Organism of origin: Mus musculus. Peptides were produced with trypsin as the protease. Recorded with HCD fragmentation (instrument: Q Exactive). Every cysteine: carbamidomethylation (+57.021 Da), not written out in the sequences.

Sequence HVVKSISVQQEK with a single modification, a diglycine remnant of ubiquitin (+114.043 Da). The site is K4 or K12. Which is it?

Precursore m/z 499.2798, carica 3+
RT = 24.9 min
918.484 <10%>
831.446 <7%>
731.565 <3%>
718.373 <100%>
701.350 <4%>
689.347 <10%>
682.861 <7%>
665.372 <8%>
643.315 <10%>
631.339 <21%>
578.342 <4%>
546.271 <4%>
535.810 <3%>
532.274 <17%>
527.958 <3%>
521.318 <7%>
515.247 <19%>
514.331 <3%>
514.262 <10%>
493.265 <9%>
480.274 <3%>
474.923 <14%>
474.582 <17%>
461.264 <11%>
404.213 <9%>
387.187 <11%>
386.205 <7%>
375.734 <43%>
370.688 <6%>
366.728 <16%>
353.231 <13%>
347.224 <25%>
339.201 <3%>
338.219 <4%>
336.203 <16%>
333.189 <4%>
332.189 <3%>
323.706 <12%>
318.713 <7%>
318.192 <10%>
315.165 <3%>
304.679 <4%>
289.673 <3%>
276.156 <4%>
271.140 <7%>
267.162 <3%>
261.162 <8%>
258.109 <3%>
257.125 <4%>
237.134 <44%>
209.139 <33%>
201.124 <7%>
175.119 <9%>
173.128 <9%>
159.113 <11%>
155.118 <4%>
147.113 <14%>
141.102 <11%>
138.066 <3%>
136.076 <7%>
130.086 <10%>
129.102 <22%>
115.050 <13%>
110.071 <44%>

So it is K4: HVVK[+114.0429]SISVQQEK. The ion evidence from y4 at 532.274, y5 at 631.339 and y6 at 718.373 matches a modified K4 and not a modification on K12.

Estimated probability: 0.99
Ion assignments: {"147.113": "y1", "276.156": "y2", "404.213": "y3", "532.274": "y4", "631.339": "y5", "718.373": "y6", "831.446": "y7", "918.484": "y8", "237.134": "b2", "336.203": "b3", "578.342": "b4", "289.673": "b4^2", "665.372": "b5", "333.189": "b5^2", "129.102": "y1-18", "130.086": "y1-17", "386.205": "y3-18", "387.187": "y3-17", "514.262": "y4-18", "515.247": "y4-17", "701.350": "y6-17", "318.192": "b3-18", "209.139": "a2", "173.128": "internal-SI-28", "201.124": "internal-SI", "257.125": "internal-QQ", "258.109": "internal-QE", "315.165": "internal-SVQ", "110.071": "H immonium"}